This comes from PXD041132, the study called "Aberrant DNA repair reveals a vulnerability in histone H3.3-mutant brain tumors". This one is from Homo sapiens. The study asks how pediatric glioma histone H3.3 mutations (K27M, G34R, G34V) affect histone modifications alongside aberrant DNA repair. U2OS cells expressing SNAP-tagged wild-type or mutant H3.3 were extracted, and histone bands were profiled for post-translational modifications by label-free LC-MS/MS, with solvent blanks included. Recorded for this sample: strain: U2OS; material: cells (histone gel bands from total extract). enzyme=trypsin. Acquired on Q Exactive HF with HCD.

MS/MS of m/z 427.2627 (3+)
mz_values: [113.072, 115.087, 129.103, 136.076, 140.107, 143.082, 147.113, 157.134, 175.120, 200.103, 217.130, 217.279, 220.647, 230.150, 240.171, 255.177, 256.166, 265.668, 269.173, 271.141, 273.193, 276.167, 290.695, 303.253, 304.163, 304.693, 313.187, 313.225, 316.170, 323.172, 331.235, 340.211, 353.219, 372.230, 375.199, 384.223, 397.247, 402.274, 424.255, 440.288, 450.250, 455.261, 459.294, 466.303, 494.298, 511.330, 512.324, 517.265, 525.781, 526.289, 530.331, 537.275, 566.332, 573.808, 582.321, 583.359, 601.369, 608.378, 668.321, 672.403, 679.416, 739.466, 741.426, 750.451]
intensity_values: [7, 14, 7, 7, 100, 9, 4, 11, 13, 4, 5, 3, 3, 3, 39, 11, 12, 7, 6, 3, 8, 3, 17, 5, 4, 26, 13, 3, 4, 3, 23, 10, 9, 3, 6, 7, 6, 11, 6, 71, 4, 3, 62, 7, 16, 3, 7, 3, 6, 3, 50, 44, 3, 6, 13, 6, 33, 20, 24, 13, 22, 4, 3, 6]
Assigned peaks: 175.120 y1; 304.163 y2; 313.225 a3; 353.219 APAI internal; 440.288 b4; 466.303 PAIK[Propionyl] internal; 494.298 b5-NH3; 511.330 b5; 583.359 y4-H2O; 601.369 y4; 608.378 b6; 672.403 y5; 679.416 b7
Assignment: LNLVAPAIK[Propionyl]ER
Confidence: 0.90
Chemical formula: C58H102N16O16 | Theoretical neutral mass: 1278.7660 Da | Intensity explained: 25% | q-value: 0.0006 | From protein: Acidic amino acid decarboxylase GADL1 (GADL1, Q6ZQY3) | Protein positions: 462-472 | Protein's organism: Homo sapiens | Neutral mass: 1278.766 Da | Residues whose order the peaks leave open: L1-V4, I8-K9